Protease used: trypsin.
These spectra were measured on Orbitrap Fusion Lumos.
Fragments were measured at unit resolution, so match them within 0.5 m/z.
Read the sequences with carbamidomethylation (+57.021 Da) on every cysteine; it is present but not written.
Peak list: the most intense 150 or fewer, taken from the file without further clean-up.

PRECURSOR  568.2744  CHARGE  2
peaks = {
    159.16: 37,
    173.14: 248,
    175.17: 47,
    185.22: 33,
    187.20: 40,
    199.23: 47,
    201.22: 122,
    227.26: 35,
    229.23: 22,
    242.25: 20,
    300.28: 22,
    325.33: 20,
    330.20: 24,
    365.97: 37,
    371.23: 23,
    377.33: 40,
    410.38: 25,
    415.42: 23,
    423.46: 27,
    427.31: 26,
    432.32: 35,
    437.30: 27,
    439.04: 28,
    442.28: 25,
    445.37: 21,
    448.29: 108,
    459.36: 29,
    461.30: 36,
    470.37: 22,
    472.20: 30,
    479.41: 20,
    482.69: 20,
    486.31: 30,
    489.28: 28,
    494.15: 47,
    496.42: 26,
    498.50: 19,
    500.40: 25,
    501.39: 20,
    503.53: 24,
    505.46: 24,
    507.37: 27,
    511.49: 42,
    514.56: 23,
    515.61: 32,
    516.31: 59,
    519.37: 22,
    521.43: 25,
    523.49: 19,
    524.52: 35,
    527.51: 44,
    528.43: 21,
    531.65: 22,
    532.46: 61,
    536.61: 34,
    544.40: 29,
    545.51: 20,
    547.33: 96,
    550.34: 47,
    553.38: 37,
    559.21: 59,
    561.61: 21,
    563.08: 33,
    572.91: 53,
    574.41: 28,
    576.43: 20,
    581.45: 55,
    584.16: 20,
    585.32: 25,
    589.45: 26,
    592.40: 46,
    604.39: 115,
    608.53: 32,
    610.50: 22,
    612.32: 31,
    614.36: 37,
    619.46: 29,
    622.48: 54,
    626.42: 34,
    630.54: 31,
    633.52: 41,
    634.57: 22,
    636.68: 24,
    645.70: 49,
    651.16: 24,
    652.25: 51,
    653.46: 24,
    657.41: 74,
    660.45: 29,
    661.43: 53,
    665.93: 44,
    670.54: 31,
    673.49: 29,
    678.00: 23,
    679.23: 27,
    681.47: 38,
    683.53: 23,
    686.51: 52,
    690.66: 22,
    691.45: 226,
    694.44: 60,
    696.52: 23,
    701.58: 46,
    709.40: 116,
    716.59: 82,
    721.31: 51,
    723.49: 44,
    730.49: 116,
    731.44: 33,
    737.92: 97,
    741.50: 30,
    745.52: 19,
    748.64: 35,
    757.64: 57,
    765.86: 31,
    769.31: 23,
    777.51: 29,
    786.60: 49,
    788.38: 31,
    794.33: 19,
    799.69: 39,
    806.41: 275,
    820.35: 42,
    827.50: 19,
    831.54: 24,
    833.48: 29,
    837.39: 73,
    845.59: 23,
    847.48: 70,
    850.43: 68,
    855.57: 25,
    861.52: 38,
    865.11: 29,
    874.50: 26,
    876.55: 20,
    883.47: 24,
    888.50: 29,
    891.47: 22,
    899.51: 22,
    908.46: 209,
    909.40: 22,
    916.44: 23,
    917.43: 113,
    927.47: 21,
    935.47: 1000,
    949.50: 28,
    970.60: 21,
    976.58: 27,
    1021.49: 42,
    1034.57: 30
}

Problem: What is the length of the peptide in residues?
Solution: Number of residues: 11.

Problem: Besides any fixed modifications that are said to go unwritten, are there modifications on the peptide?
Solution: No modification to report.

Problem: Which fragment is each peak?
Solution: a2 = 173.14, y1 = 175.17, b2 = 201.22, b3 = 330.20, y3 = 377.33, y4 = 448.29, y5 = 547.33, y6 = 604.39, y7 = 691.45, y8 = 806.41, y9-H2O = 917.43, y9 = 935.47, y10 = 1034.57

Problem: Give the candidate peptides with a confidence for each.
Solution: TVEDSGVAAMR, 99%

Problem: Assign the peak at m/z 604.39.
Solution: m/z 604.39 is labelled y6, which refers to the last 6 residues (GVAAMR), charge 1+.

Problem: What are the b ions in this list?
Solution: b2 and b3.

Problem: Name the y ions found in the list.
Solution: y1, y3, y4, y5, y6, y7, y8, y9 and y10.

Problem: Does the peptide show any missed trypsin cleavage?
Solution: Zero missed sites.